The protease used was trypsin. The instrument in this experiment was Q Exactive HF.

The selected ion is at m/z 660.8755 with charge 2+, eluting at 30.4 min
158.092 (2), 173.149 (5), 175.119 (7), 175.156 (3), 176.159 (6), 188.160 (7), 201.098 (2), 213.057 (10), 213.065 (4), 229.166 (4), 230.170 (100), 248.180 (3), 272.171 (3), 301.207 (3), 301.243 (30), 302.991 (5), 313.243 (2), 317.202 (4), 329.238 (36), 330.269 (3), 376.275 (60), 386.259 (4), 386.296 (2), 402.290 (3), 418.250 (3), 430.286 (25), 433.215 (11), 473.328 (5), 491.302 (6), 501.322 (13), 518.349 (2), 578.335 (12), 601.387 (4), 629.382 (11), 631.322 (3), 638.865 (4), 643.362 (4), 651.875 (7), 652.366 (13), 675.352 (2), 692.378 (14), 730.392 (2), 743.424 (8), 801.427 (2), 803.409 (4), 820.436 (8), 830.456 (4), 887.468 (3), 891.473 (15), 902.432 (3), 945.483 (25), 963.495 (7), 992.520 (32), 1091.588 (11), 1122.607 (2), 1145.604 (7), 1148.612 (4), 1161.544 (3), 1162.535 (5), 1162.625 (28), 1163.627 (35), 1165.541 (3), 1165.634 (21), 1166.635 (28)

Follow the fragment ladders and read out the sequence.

From precursor m/z 660.8755 and charge 2+, the neutral mass comes to 1319.736 Da.

Take water plus a proton (19.018) as the start and read the y series from the C-terminus:
y1 376.275: +357.257 = K(+229.16)
y2 491.302: +115.027 = D
y3 578.335: +87.033 = S
y4 692.378: +114.043 = N
y5 820.436: +128.058 = Q
y6 891.473: +71.037 = A
y7 992.520: +101.047 = T
What is left from the last y ion to MH+: 328.22 = V with the terminal +229.16

Stepping through the b ions from the N-terminus, beginning from a proton (1.007):
b1 329.238: +328.231 = V with the terminal +229.16
b2 430.286: +101.048 = T
b3 501.322: +71.036 = A
b4 629.382: +128.060 = Q
b5 743.424: +114.042 = N
b6 830.456: +87.032 = S
b7 945.483: +115.027 = D
Last b ion to MH+ minus water: 357.25 = K(+229.16)

matched_peptide = (+229.16)-VTAQNSDK(+229.16); calculated_mass = 1319.745 Da.

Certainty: 99%
Fragment ions:
y1	376.275
y2	491.302
y3	578.335
y4	692.378
y5	820.436
y6	891.473
y7	992.520
b1	329.238
b2	430.286
b3	501.322
b4	629.382
b5	743.424
b6	830.456
b7	945.483
y4-NH3	675.352
y5-NH3	803.409
a1	301.243
a2	402.290
a3	473.328
a4	601.387
p-H2O^2	651.875
p-NH3^2	652.366
whole tag	230.170